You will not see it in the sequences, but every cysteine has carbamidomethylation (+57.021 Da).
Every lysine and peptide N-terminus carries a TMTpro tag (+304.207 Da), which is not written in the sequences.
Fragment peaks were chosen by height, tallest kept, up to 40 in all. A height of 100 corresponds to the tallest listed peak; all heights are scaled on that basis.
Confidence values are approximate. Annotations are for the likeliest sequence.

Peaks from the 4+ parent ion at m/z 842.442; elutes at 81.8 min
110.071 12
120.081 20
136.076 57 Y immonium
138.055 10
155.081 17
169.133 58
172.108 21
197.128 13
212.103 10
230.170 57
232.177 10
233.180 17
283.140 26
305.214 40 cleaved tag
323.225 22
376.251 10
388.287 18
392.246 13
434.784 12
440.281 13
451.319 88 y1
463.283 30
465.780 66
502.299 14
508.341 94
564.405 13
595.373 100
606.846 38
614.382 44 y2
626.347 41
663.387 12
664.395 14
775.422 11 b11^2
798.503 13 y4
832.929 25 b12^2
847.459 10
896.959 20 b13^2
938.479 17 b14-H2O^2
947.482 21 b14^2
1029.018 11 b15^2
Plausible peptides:
1. RNTEILTGSWSDQTYPEGTQAIYK | 90%
PTMs: only the fixed ones
Matched intensity: 30%
Backbone bonds with an ion: 8 of 23
Source protein: Complement factor H (CFH, P08603)
Taxon: Homo sapiens

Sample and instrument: Sample species: Homo sapiens. The sample was digested using trypsin. Acquired on Orbitrap Exploris 480 with HCD.